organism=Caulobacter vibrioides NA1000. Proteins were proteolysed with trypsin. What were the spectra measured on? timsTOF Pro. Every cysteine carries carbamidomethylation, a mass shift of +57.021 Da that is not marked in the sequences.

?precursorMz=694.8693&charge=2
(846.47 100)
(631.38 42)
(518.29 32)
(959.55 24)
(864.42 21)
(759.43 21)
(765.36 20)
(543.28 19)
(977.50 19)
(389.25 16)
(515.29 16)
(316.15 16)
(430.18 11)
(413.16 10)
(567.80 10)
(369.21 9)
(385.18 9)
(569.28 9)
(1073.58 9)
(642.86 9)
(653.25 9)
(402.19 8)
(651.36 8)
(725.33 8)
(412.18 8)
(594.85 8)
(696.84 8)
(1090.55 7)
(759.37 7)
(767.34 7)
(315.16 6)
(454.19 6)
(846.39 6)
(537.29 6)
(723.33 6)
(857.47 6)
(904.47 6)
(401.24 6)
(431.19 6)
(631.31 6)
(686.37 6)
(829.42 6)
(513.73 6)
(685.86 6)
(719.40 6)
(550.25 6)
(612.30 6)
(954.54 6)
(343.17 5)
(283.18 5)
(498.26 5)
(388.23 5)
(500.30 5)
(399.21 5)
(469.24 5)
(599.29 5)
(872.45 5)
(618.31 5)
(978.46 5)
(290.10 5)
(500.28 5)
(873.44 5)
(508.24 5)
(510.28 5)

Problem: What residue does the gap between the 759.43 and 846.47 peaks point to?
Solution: A gap of 87.04 fits serine (S), residue mass 87.03.

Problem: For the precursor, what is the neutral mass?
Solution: 1387.724 Da, found by subtracting 1.00728 from the m/z and multiplying the difference by 2.

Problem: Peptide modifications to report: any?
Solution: No, there is none to report.

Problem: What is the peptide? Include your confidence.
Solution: SDLNLSQIETIR (confidence 99%)

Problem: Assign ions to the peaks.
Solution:
* 316.15 = b3
* 389.25 = y3
* 412.18 = b4-H2O
* 413.16 = b4-NH3
* 500.28 = y4-H2O
* 518.29 = y4
* 537.29 = y9++
* 543.28 = b5
* 612.30 = b6-H2O
* 631.38 = y5
* 651.36 = y11++
* 685.86 = p-H2O++
* 759.43 = y6
* 846.47 = y7
* 959.55 = y8
* 1073.58 = y9

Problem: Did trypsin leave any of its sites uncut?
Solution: Zero missed sites.